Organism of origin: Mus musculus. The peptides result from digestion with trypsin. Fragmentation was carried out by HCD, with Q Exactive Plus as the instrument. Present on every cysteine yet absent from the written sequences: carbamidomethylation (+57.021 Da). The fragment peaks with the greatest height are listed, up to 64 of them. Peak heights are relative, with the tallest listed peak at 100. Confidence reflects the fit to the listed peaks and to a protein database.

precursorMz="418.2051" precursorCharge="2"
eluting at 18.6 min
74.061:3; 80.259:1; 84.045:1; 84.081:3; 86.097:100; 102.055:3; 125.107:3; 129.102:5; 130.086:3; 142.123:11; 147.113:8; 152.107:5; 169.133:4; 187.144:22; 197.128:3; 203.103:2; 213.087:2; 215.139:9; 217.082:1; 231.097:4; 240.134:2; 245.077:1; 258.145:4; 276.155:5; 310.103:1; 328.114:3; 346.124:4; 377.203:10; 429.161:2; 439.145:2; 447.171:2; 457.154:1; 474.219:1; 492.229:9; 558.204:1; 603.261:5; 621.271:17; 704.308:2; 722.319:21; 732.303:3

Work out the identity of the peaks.
74.061 [imm(T)] | 84.045 [imm(E-H2O)] | 84.081 [imm(K-NH3)] | 86.097 [imm(L/I)] | 102.055 [imm(E)] | 129.102 [y(1)-H2O] | 130.086 [y(1)-NH3] | 147.113 [y(1)] | 187.144 [a(2)] | 197.128 [b(2)-H2O] | 203.103 [internal-TE-CO] | 213.087 [internal-TE-H2O] | 215.139 [b(2)] | 217.082 [internal-DT] | 231.097 [internal-TE] | 245.077 [internal-ED] | 258.145 [y(2)-H2O] | 276.155 [y(2)] | 328.114 [internal-TED-H2O] | 346.124 [internal-TED] | 377.203 [y(3)] | 447.171 [internal-TEDT] | 474.219 [y(4)-H2O] | 492.229 [y(4)] | 603.261 [y(5)-H2O] | 621.271 [y(5)] | 704.308 [y(6)-H2O] | 722.319 [y(6)]

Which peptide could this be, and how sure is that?
LTEDTEK (0.99)